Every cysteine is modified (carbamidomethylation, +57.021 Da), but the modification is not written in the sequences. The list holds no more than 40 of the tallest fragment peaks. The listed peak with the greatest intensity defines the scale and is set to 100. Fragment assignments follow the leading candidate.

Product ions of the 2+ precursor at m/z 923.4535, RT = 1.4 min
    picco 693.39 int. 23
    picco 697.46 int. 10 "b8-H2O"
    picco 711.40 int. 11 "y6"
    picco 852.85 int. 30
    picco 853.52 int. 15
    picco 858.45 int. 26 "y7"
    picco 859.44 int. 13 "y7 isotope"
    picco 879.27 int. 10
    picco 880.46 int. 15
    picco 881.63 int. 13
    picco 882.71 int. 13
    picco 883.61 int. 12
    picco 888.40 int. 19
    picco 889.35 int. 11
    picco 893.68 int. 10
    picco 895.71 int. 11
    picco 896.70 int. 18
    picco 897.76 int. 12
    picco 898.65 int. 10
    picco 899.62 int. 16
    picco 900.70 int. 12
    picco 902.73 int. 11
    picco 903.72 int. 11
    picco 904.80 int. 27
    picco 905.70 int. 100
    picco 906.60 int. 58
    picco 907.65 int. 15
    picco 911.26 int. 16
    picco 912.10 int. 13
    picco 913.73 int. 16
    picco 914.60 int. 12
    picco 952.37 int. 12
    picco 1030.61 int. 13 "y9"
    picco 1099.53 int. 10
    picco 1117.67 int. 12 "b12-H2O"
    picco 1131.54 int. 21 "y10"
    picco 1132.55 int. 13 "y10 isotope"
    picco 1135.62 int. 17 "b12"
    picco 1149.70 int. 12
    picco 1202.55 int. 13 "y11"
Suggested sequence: GITITSAATTAFW(+31.99)SGMAK (0.20); or GITITSAATTAFWSGM(+31.99)AK (0.15); or something unlisted (0.65)
The fragments leave the site open.

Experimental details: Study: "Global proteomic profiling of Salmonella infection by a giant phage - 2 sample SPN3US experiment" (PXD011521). The proteins were cleaved with trypsin. Measurements were performed with LTQ Orbitrap Velos as the instrument. Fragment m/z values are accurate only to about 0.5.